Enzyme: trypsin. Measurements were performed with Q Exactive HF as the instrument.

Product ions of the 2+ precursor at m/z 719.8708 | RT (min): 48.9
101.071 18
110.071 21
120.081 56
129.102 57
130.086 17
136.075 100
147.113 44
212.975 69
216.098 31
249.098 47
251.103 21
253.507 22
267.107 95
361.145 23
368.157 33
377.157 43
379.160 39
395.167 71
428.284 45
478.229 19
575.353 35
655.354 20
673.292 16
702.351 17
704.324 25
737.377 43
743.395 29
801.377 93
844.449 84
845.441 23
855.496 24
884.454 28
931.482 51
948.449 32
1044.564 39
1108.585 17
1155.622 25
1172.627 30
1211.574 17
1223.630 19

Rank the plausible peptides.
EHQISPGDFPALK 99%

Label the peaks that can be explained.
y1 147.11, y4 428.28, y5 575.35, y8 844.45, y9 931.48, y10 1044.56, y11 1172.63, y12++ 655.35, b2 267.11, b3 395.17, y1-H2O 129.10, y1-NH3 130.09, b2-H2O 249.10, b3-H2O 377.16, immonium Q 101.07, immonium H 110.07, immonium F 120.08
Probable co-eluting peptide: NTYIFPPEPSM[Oxidation]K, 2+, precursor 720.34. Ions: b2 216.10, b3 379.16, y4 478.23, y6 704.32, y7 801.38, y8 948.45